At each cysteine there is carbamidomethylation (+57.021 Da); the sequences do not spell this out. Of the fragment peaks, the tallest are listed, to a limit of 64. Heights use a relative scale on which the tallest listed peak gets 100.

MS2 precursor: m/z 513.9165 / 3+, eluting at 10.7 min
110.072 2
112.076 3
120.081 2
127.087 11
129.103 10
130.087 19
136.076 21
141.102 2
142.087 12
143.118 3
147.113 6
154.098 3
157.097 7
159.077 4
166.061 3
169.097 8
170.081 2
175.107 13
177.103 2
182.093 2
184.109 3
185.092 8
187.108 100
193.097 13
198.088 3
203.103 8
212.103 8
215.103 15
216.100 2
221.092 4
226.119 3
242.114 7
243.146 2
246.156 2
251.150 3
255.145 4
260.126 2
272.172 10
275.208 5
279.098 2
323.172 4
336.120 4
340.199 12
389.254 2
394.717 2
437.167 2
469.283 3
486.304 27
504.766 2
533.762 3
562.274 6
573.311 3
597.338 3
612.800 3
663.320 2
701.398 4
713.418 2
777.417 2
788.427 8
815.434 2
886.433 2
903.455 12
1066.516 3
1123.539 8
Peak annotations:
m/z 147.113: y1 +K
m/z 275.208: y2 +K
m/z 389.254: y3 +N
m/z 486.304: y4 +P
m/z 701.398: y6 +SQ
m/z 788.427: y7 +S
m/z 394.717: y7 2+
m/z 903.455: y8 +D
m/z 1066.516: y9 +Y
m/z 533.762: y9 2+
m/z 1123.539: y10 +G
m/z 562.274: y10 2+
m/z 612.800: y11 2+ +T
m/z 663.320: y12 2+ +T
m/z 215.103: b2 +DV
m/z 129.103: y1-H2O
m/z 130.087: y1-NH3
m/z 597.338: y5-NH3
m/z 886.433: y8-NH3
m/z 187.108: a2
m/z 159.077: int. TG
m/z 175.107: int. TT-CO
m/z 184.109: int. PN-CO
m/z 185.092: int. TT-H2O
m/z 193.097: int. GY-CO
m/z 198.088: int. SQ-H2O
m/z 203.103: int. TT
m/z 212.103: int. PN
m/z 216.100: int. SQ
m/z 221.092: int. GY
m/z 226.119: int. QP
m/z 242.114: int. TTG-H2O
m/z 243.146: int. NK
m/z 260.126: int. TTG
m/z 279.098: int. YD
m/z 336.120: int. GYD
m/z 340.199: int. PNK
m/z 437.167: int. TGYD
m/z 136.076: imm(Y)
Sequence: DVTTGYDSSQPNKK
Chance of being right: 99%
Also possible: none in contention
Formula: C64H102N18O26 | Precursor error: +4.2 ppm | Bond coverage: 11 of 13 | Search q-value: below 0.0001 | From protein: Phosphoglucomutase 2 like 1 (PGM2L1, A0ABI7YCV8) | Residues: 565-578 | Taxon: Felis catus | Residues the ladder does not order: D1-V2, S9-Q10

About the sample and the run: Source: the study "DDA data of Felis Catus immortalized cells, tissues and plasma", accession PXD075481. The sample comes from Felis catus. Digestion: trypsin. MS2 spectra: HCD, acquired on Q Exactive HF.